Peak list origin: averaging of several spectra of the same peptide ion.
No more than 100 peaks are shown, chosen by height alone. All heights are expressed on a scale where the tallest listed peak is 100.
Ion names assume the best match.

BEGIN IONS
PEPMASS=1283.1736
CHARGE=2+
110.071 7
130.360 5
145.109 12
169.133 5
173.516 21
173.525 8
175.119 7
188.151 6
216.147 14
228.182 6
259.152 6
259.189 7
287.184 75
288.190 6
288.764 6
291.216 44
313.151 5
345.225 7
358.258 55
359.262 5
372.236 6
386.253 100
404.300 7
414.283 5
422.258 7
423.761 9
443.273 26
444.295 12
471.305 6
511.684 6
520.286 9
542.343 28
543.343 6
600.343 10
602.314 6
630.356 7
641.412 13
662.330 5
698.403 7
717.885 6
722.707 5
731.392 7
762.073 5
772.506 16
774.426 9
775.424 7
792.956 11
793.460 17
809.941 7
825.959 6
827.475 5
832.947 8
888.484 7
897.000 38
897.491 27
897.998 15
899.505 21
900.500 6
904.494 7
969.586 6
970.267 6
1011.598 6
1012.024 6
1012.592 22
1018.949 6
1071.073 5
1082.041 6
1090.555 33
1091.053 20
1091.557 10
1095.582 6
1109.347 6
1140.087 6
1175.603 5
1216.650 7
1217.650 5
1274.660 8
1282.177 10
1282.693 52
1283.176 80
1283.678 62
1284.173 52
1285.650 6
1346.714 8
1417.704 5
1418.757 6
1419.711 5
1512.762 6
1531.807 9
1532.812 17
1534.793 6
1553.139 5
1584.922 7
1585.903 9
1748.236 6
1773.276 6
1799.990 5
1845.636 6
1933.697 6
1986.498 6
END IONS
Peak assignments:
m/z 291.216: y1
m/z 520.286: y3
m/z 904.494: y6
m/z 1346.714: y10
m/z 1090.555: y19 2+
m/z 1140.087: y20 2+
m/z 1175.603: y21 2+
m/z 216.147: b1
m/z 287.184: b2
m/z 386.253: b3
m/z 698.403: b7
m/z 1532.812: b15
m/z 1082.041: y19-NH3 2+
m/z 188.151: a1
m/z 259.189: a2
m/z 358.258: a3
m/z 1274.660: parent-NH3 2+
m/z 1283.176: parent 2+
m/z 313.151: int(PSGA)
m/z 145.109: cleaved tag
m/z 288.190: b2 isotope
m/z 359.262: a3 isotope
m/z 1091.053: y19 2+ isotope
m/z 1091.557: y19 2+ 2nd isotope
m/z 1283.678: parent 2+ isotope
m/z 1284.173: parent 2+ 2nd isotope
ID: [+144.1021]-AAVPSGASTGIYEALELRDNDK[+144.1021] [secure]
Calculated mass: 2564.3326 Da | Intensity explained: 48% | Bond coverage: 9 of 21 | Protein: Enolase (ENO, Q8IJN7) | Species: Plasmodium falciparum | Stretches of unproven order: P4-A7, S8-Y12, E13-L15, L17-D19, N20-D21

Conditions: The sample derives from Plasmodium falciparum. Fragmentation was carried out by HCD.